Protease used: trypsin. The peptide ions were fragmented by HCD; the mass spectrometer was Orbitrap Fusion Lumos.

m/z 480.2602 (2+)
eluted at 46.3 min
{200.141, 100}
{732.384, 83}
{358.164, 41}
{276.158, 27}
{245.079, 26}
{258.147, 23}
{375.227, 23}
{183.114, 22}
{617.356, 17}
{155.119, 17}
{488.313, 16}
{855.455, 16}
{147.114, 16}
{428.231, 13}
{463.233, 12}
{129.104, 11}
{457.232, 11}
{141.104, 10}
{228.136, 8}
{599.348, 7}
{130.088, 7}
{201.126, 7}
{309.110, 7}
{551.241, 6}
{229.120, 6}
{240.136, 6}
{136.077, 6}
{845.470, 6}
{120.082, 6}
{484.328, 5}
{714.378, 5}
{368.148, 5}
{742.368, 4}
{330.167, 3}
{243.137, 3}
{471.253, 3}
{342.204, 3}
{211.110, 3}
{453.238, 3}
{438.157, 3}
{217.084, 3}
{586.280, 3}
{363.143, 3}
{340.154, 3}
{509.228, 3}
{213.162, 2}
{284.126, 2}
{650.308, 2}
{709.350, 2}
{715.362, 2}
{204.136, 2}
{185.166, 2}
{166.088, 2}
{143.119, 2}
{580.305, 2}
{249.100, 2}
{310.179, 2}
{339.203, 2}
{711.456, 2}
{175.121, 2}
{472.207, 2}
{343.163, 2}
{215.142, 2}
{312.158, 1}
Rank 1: NIDELVEK
Reliability: very strong, 99%
Also possible: nothing close
Chemical formula: C41H70N10O16
Precursor mass error: +9.1 ppm
Matched intensity: 73%
Bond coverage: 7 of 7
Order not shown by the fragments: none
Assigned peaks: {"y1+ +K": 147.114, "y2+ +E": 276.158, "y3+ +V": 375.227, "y4+ +L": 488.313, "y5+ +E": 617.356, "y6+ +D": 732.384, "y7+ +I": 845.470, "b2+ +NI": 228.136, "b3+ +D": 343.163, "b4+ +E": 472.207, "y1-H2O+": 129.104, "y1-NH3+": 130.088, "y2-H2O+": 258.147, "y5-H2O+": 599.348, "y6-H2O+": 714.378, "y6-NH3+": 715.362, "b2-NH3+": 211.110, "a2+": 200.141, "prec-H2O++": 471.253, "int(LV-CO)": 185.166, "int(ID-CO)": 201.126, "int(LV)": 213.162, "int(EL-CO)": 215.142, "int(DE-CO)": 217.084, "int(ID)": 229.120, "int(EL)": 243.137, "int(DE)": 245.079, "int(IDE-H2O)": 340.154, "int(ELV)": 342.204, "int(IDE)": 358.164, "int(DELV)": 457.232}